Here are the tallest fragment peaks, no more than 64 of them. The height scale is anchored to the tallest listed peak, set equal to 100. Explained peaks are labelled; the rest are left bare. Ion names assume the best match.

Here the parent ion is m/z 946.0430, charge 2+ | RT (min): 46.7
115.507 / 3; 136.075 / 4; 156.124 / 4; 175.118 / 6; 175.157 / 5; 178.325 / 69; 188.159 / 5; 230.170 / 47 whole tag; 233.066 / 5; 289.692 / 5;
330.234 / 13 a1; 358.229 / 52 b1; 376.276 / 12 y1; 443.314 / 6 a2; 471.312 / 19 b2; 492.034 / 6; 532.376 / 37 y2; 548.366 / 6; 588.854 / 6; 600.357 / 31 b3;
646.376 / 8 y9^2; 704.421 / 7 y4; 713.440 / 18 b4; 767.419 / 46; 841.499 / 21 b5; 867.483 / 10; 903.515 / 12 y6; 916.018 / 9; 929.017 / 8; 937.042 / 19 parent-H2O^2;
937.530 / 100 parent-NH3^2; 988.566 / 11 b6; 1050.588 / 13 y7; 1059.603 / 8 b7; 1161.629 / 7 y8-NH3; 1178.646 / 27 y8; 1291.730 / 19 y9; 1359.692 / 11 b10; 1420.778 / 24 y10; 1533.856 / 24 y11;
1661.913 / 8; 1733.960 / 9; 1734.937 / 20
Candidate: [TMT6plex]-QIEIQFAQGDRK[TMT6plex] (confidence 0.99)
Calculated mass: 1890.0729 Da
Share of listed intensity explained: 70%
Backbone bonds with an ion: 10 of 11
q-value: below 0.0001
Stretches of unproven order: G9-D10

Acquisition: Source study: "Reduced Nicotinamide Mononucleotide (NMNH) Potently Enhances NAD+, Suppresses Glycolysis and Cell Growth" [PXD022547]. Derived from Homo sapiens. Experimental condition: material: cultured cells. Proteins were proteolysed with trypsin. Measured on Orbitrap Fusion Lumos (HCD).